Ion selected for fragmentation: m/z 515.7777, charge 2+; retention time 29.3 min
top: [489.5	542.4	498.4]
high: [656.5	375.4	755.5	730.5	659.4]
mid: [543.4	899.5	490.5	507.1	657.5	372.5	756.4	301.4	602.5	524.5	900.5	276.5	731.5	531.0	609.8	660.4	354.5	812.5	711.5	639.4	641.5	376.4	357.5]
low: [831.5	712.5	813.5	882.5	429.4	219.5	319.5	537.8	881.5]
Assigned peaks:
- 219.5: y2 +SL
- 276.5: y3 +G
- 375.4: y4 +V
- 489.5: y5 +N
- 602.5: y6 +L
- 659.4: y7 +G
- 730.5: y8 +A
- 831.5: y9 +T
- 301.4: b4
- 372.5: b5 +A
- 429.4: b6 +G
- 542.4: b7 +L
- 656.5: b8 +N
- 755.5: b9 +V
- 812.5: b10 +G
- 899.5: b11 +S
- 641.5: y7-18
- 354.5: b5-18
- 524.5: b7-18
- 639.4: b8-17
- 881.5: b11-18
- 882.5: b11-17
- 507.1: precursor-18^2
- 376.4: y4 M+1
- 490.5: y5 M+1
- 543.4: b7 M+1
- 657.5: b8 M+1
- 660.4: y7 M+1
- 731.5: y8 M+1
- 756.4: b9 M+1
- 900.5: b11 M+1
Shortlist:
1. AGATAGLNVGSL (prob. 0.99)
Modified residues: none | Mass error: -4.5 ppm | Explained intensity: 83% | Cleavages seen: 9 of 11 | Taxon: Homo sapiens | Observed mass: 1029.541 Da | Order taken from the database: A1-A3

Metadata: Source species: Homo sapiens. Experimental condition: strain: MCF-10A; material: cells, GFP-CELF1 immunoprecipitate gel band; genotype: overexpression of GFP-tagged wild-type CELF1; extract: chymotrypsin digest. Digestion enzyme: chymotrypsin. Recorded with CID fragmentation (instrument: Orbitrap Fusion Lumos). MS2 resolution: low (0.5 m/z tolerance).